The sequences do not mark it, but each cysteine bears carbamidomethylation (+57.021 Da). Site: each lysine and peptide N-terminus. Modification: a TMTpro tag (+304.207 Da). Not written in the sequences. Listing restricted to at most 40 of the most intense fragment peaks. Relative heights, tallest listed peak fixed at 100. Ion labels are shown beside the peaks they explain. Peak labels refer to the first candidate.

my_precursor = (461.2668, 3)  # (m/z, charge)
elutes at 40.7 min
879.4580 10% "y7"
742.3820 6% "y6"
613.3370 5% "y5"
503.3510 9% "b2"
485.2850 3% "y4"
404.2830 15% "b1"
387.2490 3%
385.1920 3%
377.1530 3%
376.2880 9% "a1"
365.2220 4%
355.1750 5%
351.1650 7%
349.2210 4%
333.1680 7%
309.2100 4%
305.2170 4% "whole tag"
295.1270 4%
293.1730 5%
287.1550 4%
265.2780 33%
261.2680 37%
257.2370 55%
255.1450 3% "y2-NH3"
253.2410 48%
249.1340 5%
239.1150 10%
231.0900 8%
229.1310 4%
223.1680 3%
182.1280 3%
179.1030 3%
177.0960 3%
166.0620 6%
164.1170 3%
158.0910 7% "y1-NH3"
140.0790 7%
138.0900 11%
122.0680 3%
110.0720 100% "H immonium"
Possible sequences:
  VVHEQVNPR, 0.99
Modified residues: only the fixed ones
Calculated monoisotopic mass: 1380.7798 Da
Mass error: -0.9 ppm
Explained intensity: 37%
Bonds covered: 5 of 8
Order not fixed by the main ion series: V6-R9

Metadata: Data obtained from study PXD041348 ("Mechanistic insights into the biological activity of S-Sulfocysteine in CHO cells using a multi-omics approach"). Source species: Cricetulus griseus. Experimental condition: run type: fraction series; strain: CHO-K1 GS; material: cells; extract: tryptic peptides, high pH reversed-phase fraction; fraction: fraction 2. Proteins were cut into peptides with trypsin. MS used: timsTOF Pro.